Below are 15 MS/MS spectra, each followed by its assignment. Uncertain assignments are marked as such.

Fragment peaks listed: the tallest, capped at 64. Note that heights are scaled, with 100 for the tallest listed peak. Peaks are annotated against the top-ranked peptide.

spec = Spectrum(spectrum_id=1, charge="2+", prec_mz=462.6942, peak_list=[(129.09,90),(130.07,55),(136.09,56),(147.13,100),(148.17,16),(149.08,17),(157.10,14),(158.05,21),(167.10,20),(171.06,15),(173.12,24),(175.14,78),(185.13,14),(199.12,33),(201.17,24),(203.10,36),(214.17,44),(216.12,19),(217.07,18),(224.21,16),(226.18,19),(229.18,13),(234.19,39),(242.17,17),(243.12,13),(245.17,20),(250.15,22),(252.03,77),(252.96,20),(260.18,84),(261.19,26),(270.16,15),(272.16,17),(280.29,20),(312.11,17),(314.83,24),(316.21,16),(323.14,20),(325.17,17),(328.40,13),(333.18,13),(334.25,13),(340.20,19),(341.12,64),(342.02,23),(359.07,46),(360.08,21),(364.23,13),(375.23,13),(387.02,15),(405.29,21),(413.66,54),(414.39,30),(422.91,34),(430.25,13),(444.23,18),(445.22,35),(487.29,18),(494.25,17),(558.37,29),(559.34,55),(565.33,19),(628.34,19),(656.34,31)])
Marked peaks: 147.13 [y1], 234.19 [y2], 559.34 [y5], 656.34 [y6], 129.09 [y1-H2O], 171.06 [b2-H3PO4], 413.66 [parent-H3PO4²⁺]
Candidates:
* TS[Phospho]PTSHSK: tentative, 55%
* T[Phospho]SPTSHSK: speculative, 25%

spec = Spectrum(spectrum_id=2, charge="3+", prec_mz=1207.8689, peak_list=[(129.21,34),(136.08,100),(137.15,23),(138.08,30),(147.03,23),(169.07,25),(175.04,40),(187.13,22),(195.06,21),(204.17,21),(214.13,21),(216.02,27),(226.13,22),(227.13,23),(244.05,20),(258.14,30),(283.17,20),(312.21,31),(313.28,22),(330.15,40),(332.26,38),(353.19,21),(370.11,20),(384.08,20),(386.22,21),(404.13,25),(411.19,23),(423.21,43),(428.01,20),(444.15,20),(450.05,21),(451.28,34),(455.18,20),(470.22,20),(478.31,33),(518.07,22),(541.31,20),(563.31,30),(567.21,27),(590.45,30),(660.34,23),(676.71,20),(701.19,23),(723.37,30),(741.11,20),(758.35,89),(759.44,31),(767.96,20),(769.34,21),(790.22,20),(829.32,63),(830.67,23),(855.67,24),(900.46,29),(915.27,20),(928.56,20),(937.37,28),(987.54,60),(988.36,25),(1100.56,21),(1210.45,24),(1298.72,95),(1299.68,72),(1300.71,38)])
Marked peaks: no assignments
Candidates: unknown

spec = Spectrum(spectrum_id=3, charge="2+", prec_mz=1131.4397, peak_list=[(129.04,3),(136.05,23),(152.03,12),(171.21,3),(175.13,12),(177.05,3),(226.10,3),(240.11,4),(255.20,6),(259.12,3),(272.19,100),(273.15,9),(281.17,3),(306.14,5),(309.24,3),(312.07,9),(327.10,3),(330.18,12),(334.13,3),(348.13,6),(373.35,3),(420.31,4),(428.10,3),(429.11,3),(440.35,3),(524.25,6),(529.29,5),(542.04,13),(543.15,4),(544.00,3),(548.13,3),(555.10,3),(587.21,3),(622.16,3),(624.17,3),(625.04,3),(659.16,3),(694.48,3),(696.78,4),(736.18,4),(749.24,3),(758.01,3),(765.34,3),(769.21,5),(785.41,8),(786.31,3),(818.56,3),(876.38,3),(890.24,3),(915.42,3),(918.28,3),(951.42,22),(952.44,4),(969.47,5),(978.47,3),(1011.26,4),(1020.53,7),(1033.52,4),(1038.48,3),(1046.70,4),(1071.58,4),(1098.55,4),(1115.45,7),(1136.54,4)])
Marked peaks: 175.13 [y1], 272.19 [y2], 587.21 [y5], 785.41 [y7], 952.44 [y8], 1136.54 [y10], 330.18 [b3], 255.20 [y2-NH3], 951.42 [y9-H3PO4], 1038.48 [y10-H3PO4], 312.07 [b3-H2O], 440.35 [b4-H2O], 1115.45 [b10-H3PO4], 786.31 [y7 iso1]
Candidates:
* MPTQS[Phospho]DEEKSPS[Phospho]PTAEDPR: tentative, 40%
* MPTQSDEEKS[Phospho]PS[Phospho]PTAEDPR: speculative, 30%
* MPTQS[Phospho]DEEKS[Phospho]PSPTAEDPR: speculative, 20%
* MPT[Phospho]QSDEEKSPS[Phospho]PTAEDPR: speculative, 5%
Organism: Mus musculus

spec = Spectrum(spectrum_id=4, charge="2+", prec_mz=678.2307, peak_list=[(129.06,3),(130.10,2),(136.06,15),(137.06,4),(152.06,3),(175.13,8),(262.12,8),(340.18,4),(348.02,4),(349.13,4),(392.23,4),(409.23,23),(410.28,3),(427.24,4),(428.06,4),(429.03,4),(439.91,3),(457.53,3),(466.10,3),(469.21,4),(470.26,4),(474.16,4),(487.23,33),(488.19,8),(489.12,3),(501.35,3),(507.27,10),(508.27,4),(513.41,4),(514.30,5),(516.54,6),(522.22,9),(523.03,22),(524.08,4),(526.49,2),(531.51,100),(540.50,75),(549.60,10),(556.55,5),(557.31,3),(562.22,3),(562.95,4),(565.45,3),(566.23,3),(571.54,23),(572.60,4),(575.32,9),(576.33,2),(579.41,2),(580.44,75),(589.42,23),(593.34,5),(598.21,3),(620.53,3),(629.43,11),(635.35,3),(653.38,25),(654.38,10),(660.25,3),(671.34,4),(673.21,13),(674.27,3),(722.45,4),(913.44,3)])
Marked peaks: 175.13 [y1], 262.12 [y2], 487.23 [y4], 469.21 [y4-H2O], 653.38 [y6-H3PO4], 340.18 [b4-H3PO4], 507.27 [b5-H3PO4], 629.43 [parent-H3PO4²⁺], 488.19 [y4 iso1], 508.27 [b5-H3PO4 iso1]
Candidates:
* GGS[Phospho]RS[Phospho]PS[Phospho]PQSR: firm, 99%
Molecular formula: C43H77N18O26P3
Calculated mass: 1354.4469 Da
Backbone bonds with an ion: 3 of 10
Organism: Mus musculus
Order not fixed by the main ion series: G1-S7, P8-Q9

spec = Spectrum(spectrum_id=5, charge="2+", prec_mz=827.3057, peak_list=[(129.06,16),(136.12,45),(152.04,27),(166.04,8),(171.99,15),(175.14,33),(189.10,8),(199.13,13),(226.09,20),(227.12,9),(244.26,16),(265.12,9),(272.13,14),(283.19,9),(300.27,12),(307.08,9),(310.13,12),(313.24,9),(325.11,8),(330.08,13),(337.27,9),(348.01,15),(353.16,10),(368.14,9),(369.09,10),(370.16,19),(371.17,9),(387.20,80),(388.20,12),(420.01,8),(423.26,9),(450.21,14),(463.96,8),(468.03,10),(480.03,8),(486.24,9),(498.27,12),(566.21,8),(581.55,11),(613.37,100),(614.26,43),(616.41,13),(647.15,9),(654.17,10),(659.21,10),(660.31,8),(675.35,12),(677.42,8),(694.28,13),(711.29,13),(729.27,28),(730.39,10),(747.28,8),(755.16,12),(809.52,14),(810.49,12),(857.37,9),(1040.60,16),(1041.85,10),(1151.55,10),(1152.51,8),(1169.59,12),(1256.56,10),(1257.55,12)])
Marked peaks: 175.14 [y1], 613.37 [y5], 857.37 [y7], 171.99 [b2], 300.27 [b3], 711.29 [y6-NH3], 463.96 [y8-H3PO4²⁺], 1256.56 [y11-H3PO4], 283.19 [b3-NH3], 369.09 [b4-H2O], 272.13 [a3 or y2-H2O], 370.16 [b4-NH3 or y3-NH3], 387.20 [y3 or b4], 498.27 [y4-H2O or b5-H2O], 1169.59 [y10-H3PO4 or b11-H3PO4], 614.26 [y5 iso1]
Candidates:
* GNQSENS[Phospho]EDPEPDR: fair, 80%
* GNQS[Phospho]ENSEDPEPDR: speculative, 20%
Organism: Mus musculus

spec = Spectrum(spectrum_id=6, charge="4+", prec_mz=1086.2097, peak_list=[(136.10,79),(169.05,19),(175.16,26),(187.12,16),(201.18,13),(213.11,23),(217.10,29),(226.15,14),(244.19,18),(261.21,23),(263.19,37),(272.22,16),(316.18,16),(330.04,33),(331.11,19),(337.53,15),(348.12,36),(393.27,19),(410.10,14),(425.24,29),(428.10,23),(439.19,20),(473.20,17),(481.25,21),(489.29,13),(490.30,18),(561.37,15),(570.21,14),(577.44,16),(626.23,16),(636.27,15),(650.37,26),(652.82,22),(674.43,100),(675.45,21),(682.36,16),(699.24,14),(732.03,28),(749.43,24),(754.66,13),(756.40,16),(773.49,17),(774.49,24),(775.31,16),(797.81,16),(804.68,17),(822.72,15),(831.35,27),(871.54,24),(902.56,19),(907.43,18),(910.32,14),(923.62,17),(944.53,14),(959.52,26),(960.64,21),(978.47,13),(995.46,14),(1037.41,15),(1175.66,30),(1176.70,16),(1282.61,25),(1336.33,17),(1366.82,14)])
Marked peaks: no assignments
Candidates: no confident match

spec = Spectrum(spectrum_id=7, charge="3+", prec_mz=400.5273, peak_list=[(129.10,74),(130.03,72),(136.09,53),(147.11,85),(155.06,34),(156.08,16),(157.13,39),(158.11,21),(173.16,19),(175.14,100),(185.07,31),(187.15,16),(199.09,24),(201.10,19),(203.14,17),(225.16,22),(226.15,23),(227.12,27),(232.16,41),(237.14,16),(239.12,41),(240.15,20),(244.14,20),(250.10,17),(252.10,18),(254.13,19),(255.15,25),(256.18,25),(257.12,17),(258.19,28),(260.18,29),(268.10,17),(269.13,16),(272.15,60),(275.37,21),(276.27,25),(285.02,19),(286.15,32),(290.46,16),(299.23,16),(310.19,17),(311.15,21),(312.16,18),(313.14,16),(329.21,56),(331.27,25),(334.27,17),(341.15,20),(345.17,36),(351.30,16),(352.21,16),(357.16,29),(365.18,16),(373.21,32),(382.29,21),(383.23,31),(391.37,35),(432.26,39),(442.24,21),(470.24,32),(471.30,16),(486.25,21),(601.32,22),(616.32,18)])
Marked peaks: 147.11 [y1], 260.18 [y2], 331.27 [y3], 256.18 [b2], 357.16 [b3], 486.25 [b4], 442.24 [y4-H2O], 616.32 [y6-H3PO4], 329.21 [a3]
Candidates:
* VRTESS[Phospho]EALK: tentative, 55%
* VRTES[Phospho]SEALK: tentative, 40%
Organism: Mus musculus

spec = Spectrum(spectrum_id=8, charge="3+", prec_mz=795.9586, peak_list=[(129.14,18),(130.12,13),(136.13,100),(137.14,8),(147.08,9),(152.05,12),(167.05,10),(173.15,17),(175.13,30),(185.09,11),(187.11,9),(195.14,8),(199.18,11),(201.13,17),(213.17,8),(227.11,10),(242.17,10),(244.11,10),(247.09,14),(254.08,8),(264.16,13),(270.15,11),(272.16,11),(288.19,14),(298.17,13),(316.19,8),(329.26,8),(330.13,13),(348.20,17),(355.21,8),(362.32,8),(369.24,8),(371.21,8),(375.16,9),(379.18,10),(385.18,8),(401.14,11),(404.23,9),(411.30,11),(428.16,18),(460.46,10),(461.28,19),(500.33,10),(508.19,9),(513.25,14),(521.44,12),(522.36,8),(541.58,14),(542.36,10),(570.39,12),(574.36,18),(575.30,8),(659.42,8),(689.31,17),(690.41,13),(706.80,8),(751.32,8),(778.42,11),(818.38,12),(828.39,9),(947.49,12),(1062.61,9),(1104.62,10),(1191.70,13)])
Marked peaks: no assignments
Candidates: unknown

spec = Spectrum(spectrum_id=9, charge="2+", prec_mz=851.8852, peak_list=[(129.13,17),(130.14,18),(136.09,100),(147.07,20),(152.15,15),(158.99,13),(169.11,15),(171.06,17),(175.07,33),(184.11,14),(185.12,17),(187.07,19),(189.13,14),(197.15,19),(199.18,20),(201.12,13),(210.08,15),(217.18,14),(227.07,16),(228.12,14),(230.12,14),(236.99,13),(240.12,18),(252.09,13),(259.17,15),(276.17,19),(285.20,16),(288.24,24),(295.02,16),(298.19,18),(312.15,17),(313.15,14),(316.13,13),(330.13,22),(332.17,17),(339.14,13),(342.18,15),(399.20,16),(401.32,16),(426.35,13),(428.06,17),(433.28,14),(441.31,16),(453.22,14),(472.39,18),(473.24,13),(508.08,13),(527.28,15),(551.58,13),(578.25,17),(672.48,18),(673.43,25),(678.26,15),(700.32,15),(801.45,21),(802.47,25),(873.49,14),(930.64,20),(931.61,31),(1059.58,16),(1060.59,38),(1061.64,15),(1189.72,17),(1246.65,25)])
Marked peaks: no assignments
Candidates: unidentified

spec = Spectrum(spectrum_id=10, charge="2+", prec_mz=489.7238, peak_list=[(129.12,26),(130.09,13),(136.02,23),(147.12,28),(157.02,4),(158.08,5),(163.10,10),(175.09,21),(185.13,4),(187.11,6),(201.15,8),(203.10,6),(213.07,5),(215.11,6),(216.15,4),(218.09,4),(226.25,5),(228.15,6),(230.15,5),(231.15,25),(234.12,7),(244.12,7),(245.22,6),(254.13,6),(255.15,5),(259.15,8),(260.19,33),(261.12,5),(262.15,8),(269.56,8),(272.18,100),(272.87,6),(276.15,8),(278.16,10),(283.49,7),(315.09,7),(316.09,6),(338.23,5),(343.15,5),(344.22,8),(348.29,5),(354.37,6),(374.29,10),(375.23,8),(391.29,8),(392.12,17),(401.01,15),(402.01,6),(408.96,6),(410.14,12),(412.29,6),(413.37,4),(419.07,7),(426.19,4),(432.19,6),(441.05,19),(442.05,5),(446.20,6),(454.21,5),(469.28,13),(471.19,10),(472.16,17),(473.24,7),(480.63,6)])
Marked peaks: 147.12 [y1], 218.09 [y2], 412.29 [y4], 272.18 [b2], 129.12 [y1-H2O], 201.15 [y2-NH3], 254.13 [b2-H2O], 469.28 [b4-H3PO4], 244.12 [a2], 441.05 [parent-H3PO4²⁺]
Candidates:
* DRQS[Phospho]PPAK: firm, 99%
Molecular formula: C37H64N13O16P
Calculated mass: 977.4332 Da
Backbone bonds with an ion: 4 of 7
Organism: Mus musculus
Order not fixed by the main ion series: D1-R2, Q3-S4

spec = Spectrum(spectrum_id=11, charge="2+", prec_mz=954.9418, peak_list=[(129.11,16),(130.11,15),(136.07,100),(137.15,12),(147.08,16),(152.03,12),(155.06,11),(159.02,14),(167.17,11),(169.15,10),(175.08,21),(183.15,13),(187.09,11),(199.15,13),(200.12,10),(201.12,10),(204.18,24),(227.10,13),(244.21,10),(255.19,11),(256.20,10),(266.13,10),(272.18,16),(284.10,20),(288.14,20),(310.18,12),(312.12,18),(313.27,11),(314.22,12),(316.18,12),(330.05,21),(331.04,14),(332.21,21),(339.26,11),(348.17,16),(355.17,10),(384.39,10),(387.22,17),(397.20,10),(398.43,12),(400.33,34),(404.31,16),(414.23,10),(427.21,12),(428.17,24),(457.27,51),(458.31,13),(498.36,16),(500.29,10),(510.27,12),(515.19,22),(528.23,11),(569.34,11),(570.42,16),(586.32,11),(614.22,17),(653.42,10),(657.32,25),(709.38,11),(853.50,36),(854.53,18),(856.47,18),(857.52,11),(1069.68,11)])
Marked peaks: 147.08 [y1], 204.18 [y2], 400.33 [y4], 457.27 [y5], 570.42 [y6], 657.32 [y7], 853.50 [y9], 1069.68 [y11], 129.11 [y1-H2O], 187.09 [y2-NH3], 316.18 [b3-H3PO4], 387.22 [b4-H3PO4], 515.19 [b5-H3PO4], 614.22 [b6-H3PO4], 458.31 [y5 iso1], 854.53 [y9 iso1]
Candidates:
* MS[Phospho]DAQVQTDPVSIGPVGK: firm, 99%
Molecular formula: C77H130N21O31PS
Calculated mass: 1907.8700 Da
Backbone bonds with an ion: 8 of 17
Organism: Mus musculus
Order not fixed by the main ion series: M1-Q7, T8-D9, P10-V11, P15-V16

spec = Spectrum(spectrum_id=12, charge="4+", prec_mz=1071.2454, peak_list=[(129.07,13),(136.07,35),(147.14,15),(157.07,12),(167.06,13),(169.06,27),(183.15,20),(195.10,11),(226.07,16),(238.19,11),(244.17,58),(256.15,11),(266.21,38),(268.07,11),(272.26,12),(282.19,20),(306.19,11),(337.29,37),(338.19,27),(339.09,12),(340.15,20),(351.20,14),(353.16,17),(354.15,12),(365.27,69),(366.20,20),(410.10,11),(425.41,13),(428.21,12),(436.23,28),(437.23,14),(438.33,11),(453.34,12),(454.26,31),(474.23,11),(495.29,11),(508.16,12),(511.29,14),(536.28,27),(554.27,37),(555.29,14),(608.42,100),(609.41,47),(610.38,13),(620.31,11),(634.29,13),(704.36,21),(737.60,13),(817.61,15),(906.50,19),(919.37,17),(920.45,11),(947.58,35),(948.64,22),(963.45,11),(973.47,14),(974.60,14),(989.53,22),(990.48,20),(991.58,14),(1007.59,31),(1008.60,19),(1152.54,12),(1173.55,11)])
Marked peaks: no assignments
Candidates: not identified

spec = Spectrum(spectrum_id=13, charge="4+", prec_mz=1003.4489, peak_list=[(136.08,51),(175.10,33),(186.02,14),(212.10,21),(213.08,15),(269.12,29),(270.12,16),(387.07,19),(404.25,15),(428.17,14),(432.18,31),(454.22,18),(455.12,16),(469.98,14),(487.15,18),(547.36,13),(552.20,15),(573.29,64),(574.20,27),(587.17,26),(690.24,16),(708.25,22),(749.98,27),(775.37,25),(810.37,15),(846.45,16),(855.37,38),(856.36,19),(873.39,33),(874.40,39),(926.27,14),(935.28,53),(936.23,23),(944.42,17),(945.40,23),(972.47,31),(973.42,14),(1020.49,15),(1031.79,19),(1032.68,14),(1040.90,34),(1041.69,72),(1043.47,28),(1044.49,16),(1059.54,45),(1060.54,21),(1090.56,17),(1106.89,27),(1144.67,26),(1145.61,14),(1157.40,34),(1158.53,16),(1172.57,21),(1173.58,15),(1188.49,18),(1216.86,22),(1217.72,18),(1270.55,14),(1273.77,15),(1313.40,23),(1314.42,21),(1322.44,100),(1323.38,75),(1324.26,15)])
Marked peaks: no assignments
Candidates: unassigned

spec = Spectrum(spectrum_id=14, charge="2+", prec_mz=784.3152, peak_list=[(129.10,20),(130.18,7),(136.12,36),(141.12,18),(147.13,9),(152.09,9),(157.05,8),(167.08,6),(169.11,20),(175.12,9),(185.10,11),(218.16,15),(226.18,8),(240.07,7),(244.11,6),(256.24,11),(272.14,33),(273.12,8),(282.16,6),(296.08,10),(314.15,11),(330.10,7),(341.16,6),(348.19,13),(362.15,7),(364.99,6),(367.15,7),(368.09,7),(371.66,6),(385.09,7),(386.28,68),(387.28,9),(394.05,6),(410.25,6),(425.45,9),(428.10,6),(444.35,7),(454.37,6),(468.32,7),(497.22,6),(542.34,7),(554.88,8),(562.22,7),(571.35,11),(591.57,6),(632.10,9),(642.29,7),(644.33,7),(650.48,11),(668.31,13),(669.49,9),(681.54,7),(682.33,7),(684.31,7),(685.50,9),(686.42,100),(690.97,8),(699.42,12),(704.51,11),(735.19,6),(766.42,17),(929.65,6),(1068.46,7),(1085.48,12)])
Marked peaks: 147.13 [y1], 218.16 [y2], 386.28 [y4], 571.35 [y6], 699.42 [y7], 169.11 [b2], 256.24 [b3], 385.09 [b4], 129.10 [y1-H2O], 272.14 [y3-NH3], 497.22 [y5-NH3], 682.33 [y7-NH3], 1085.48 [y11-H3PO4], 152.09 [b2-NH3], 367.15 [b4-H2O], 454.37 [b5-H3PO4], 141.12 [a2], 387.28 [y4 iso1]
Candidates:
* APSES[Phospho]SDDQGQPAAK: fair, 65%
* APSESS[Phospho]DDQGQPAAK: speculative, 35%
Organism: Mus musculus

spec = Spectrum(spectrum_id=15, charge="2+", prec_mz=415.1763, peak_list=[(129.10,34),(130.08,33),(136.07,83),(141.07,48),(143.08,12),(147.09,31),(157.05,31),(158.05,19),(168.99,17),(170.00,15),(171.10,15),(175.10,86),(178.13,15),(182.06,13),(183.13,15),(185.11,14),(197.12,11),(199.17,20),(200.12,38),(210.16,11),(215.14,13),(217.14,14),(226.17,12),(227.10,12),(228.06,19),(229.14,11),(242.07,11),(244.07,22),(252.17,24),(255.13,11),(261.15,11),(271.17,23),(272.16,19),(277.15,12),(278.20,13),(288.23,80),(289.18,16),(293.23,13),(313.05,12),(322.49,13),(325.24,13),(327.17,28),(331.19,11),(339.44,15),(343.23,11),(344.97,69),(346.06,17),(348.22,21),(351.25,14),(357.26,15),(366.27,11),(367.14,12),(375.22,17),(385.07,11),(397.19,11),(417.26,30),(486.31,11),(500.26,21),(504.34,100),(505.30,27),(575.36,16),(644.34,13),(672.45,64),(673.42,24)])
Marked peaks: 175.10 [y1], 288.23 [y2], 417.26 [y3], 504.34 [y4], 575.36 [y5], 255.13 [b2], 644.34 [y6-H3PO4], 157.05 [b2-H3PO4], 228.06 [b3-H3PO4], 505.30 [y4 iso1]
Candidates:
* SS[Phospho]ASELR: tentative, 55%
* S[Phospho]SASELR: tentative, 45%
Organism: Mus musculus

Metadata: Species sampled: Mus musculus. Spectrometer: Orbitrap Fusion Lumos. Fragment m/z values are accurate only to about 0.5.